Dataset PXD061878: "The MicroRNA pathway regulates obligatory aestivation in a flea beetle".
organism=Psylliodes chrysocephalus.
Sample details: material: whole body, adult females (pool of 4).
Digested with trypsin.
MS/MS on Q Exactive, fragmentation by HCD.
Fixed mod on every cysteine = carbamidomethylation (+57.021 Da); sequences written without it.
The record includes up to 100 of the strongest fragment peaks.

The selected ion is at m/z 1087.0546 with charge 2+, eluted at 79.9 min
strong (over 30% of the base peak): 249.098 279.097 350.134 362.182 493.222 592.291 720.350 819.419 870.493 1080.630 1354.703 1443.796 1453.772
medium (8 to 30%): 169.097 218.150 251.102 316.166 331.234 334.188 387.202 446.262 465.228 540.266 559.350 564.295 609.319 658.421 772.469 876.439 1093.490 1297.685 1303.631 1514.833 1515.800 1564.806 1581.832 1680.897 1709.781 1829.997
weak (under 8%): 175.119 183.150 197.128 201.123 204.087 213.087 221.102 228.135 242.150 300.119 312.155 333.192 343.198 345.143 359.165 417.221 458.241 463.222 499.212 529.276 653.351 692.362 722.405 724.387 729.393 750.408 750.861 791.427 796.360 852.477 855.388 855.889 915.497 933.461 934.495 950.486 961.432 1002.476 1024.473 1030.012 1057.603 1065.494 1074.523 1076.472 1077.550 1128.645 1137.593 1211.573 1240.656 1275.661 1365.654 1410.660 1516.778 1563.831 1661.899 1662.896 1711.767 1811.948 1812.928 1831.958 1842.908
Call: (-17.03)-QHLMVQVGGCPLPDVLDLAK
Estimated confidence: fairly high, 90%
Monoisotopic mass: 2172.1071 Da | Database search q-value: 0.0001 | Protein: N-acetylneuraminate lyase (PSYICH_LOCUS182, A0A9P0CFJ9) | Location: 76-95 | Neutral mass: 2172.095 Da | Order not fixed by the main ion series: Q1-H2, P11-L12, P13-V15, A19-K20
Fragment annotation:
mz,ion
493.22,b4
362.18,b3
720.35,b6
1354.70,y13
592.29,b5
870.49,y8
1080.63,y10
819.42,b7
249.10,b2
1453.77,y14
1564.81,y15-NH3
564.30,a5
465.23,a4
1581.83,y15
1303.63,b12
540.27,int(PDVLD)
1093.49,b10
1297.69,y12
446.26,y4
1680.90,y16
331.23,y3
559.35,y5
218.15,y2
876.44,b8
334.19,a3
1240.66,y11
791.43,a7
1811.95,y17
933.46,b9
458.24,int(MVQV)
1065.49,a10
228.14,int(VQ)
1563.83,y15-H2O
312.16,int(PDV)
201.12,y2-NH3
653.35,int(PDVLDL)
1662.90,y16-H2O
221.10,a2
852.48,y8-H2O
213.09,int(PD)
1076.47,b10-NH3